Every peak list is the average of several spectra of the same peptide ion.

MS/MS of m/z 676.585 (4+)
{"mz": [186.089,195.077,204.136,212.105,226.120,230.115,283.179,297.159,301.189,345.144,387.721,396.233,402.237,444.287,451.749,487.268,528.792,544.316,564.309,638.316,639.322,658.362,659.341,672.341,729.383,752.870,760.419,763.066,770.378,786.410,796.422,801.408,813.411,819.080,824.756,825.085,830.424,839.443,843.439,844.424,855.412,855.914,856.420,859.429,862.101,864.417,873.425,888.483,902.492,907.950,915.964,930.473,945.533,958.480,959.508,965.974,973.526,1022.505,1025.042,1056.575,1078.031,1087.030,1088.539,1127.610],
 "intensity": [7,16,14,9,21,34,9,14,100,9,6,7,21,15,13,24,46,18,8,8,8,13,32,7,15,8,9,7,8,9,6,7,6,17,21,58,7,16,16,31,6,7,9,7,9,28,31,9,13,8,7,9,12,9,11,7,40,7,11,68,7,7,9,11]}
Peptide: TQDATHGNSLSHRVPGSIGQNQ[Oxidation]TPGK
Certainty: 0.90
Molecular formula: C110H179N39O41; Calculated monoisotopic mass: 2702.3121 Da; Order not fixed by the main ion series: T1-Q2, A4-S11, H12-V14, P15-S17, I18-G19, N21-Q22, G25-K26
Fragment assignments: 204.14: y2+, 212.11: b2-H2O+, 230.12: b2+, 283.18: y3-H2O+, 301.19: y3+, 345.14: b3+, 402.24: y4+, 639.32: b19+++, 752.87: b14++, 770.38: y7-H2O+, 796.42: y15++, 864.42: b17-H2O++, 873.43: b17++, 1022.51: b20++

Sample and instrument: The sample was prepared from Escherichia coli. The fragmentation method was HCD.